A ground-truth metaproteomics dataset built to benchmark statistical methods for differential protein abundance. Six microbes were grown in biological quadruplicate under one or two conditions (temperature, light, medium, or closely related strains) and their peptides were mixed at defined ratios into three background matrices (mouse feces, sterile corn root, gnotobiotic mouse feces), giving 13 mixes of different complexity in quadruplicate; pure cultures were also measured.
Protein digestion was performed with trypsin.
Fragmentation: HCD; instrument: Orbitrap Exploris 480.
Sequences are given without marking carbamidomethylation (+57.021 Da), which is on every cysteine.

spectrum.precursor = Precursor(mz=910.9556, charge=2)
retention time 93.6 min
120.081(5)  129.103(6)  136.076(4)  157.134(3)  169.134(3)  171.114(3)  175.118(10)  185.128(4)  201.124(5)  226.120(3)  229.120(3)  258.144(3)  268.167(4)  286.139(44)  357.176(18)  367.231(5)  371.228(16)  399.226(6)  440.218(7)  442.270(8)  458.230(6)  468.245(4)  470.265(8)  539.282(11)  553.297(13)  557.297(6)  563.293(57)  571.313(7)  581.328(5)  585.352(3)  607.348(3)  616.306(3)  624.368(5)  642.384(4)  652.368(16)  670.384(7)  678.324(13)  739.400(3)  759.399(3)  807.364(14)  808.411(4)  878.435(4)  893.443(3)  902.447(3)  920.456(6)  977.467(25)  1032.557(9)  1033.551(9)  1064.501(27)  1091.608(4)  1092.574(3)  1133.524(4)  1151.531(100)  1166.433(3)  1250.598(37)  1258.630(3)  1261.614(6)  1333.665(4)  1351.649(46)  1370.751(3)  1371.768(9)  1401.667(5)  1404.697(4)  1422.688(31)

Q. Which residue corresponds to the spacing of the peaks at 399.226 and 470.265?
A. The interval measures 71.039 and matches alanine (A), residue mass 71.037.

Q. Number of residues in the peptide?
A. The peptide has 17 residues.

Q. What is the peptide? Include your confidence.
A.
1) LGDIATVSSGLEDPYQR 0.99

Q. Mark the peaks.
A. immonium Y at 136.076, internal-IA-CO at 157.134, b2 at 171.114, y1 at 175.118, internal-IA at 185.128, internal-TV at 201.124, internal-DI at 229.120, a3 at 258.144, b3 at 286.139, internal-GDIA at 357.176, a4 at 371.228, b4 at 399.226, a5 at 442.270, b5 at 470.265, b6-H2O at 553.297, y4 at 563.293, b6 at 571.313, a7 at 642.384, b7-H2O at 652.368, b7 at 670.384, y5 at 678.324, b8-H2O at 739.400, y6 at 807.364, precursor-NH3++ at 902.447, y7 at 920.456, y8 at 977.467, y9 at 1064.501, y10-H2O at 1133.524, y10 at 1151.531, y11 at 1250.598, b13 at 1258.630, y12 at 1351.649, y13-H2O at 1404.697, y13 at 1422.688

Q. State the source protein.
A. Acr/RND family transmembrane transporter (RL4223, Q1MBH1, Rhizobium johnstonii), residues 265 to 281 (not unique: other genes encoding it, 17).

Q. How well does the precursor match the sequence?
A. The calculated m/z is 910.9549, so the error is +0.8 ppm.

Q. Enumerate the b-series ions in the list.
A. b2, b3, b4, b5, b6, b7 and b13.

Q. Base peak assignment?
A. The ion y10 accounts for m/z 1151.531: the last 10 residues (SSGLEDPYQR), charge 1+.